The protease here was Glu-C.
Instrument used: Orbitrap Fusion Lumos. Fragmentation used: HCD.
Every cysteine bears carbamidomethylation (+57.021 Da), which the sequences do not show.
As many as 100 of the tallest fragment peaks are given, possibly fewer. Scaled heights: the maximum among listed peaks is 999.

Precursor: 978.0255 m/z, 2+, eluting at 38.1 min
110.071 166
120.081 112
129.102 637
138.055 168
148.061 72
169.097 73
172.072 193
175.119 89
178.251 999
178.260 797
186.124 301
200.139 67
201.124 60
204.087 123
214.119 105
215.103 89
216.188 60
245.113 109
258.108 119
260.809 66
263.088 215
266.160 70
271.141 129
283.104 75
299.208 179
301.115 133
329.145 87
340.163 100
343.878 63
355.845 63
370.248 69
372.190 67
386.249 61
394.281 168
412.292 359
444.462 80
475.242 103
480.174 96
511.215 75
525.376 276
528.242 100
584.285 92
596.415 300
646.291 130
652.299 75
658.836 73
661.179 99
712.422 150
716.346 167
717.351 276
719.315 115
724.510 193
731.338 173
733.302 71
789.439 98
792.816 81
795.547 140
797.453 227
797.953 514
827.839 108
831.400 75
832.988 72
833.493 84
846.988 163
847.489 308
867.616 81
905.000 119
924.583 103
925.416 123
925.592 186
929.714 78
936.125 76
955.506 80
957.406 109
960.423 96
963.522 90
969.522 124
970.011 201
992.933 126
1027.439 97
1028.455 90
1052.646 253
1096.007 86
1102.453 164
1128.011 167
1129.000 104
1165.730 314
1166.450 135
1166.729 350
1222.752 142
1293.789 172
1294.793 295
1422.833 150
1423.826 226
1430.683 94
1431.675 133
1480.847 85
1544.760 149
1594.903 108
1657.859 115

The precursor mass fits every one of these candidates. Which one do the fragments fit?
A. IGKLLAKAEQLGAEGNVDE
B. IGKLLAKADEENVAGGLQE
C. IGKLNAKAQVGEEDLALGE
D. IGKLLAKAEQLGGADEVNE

IGKLLAKAEQLGAEGNVDE, listed as A. Match counts for b and y ions: 18 for A, 8 for B, 3 for C and 16 for D.

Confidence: 0.99
Marked peaks: 148.061 is y1 | 258.108 is int(GAE) | 263.088 is y2 | 271.141 is int(GNV) | 283.104 is int(EGN-18) | 299.208 is b3 | 301.115 is int(EGN) | 329.145 is int(AEQ) | 394.281 is b4-18 | 412.292 is b4 | 525.376 is b5 | 596.415 is b6 | 724.510 is b7 | 733.302 is y7 | 795.547 is b8 | 797.453 is b16^2 | 846.988 is b17^2 | 847.489 is b17^2 M+1 | 924.583 is b9 | 969.522 is precursor-17^2 | 1052.646 is b10 | 1165.730 is b11 | 1166.729 is b11 M+1 | 1222.752 is b12 | 1293.789 is b13 | 1422.833 is b14 | 1423.826 is b14 M+1 | 1430.683 is y14 | 1431.675 is y14 M+1